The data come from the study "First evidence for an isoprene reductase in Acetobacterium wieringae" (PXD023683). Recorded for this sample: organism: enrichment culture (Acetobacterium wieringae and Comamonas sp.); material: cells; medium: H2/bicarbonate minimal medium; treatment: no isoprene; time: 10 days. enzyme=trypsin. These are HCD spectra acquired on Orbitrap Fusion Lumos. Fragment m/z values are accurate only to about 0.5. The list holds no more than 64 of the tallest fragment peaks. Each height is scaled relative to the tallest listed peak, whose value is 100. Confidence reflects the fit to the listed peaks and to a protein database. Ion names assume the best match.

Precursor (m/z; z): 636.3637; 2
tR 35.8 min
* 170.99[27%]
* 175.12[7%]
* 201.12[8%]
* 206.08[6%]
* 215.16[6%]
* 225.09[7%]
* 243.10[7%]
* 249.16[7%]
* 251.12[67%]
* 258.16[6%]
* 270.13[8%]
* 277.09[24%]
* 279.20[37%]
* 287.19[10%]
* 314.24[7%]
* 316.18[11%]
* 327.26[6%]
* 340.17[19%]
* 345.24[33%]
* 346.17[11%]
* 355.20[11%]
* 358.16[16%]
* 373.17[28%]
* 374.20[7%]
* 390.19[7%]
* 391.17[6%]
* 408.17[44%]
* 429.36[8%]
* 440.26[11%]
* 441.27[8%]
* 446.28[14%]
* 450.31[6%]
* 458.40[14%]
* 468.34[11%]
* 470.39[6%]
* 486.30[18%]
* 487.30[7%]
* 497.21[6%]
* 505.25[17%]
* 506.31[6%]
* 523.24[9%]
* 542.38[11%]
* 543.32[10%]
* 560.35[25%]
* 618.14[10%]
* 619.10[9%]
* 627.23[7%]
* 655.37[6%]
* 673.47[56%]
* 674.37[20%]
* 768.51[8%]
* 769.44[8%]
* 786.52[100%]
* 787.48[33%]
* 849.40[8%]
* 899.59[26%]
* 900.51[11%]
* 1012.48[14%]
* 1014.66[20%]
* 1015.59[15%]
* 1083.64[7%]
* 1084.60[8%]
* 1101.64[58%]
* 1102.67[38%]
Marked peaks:
| m/z | ion |
|---|---|
| 345.24 | y3 |
| 446.28 | y4 |
| 560.35 | y5 |
| 673.47 | y6 |
| 786.52 | y7 |
| 899.59 | y8 |
| 450.31 | y8^2+ |
| 1014.66 | y9 |
| 1101.64 | y10 |
| 258.16 | b3 |
| 373.17 | b4 |
| 486.30 | b5 |
| 327.26 | y3-H2O |
| 429.36 | y4-NH3 |
| 655.37 | y6-H2O |
| 768.51 | y7-H2O |
| 769.44 | y7-NH3 |
| 1083.64 | y10-H2O |
| 1084.60 | y10-NH3 |
| 355.20 | b4-H2O |
| 468.34 | b5-H2O |
| 542.38 | y5-H2O or y10-H2O^2+ |
| 374.20 | b4 isotope |
| 487.30 | b5 isotope |
| 674.37 | y6 isotope |
| 787.48 | y7 isotope |
| 900.51 | y8 isotope |
| 1015.59 | y9 isotope |
| 1102.67 | y10 isotope |
Proposed sequence: GISDILLNTPTK - 99%
Modified residues: none
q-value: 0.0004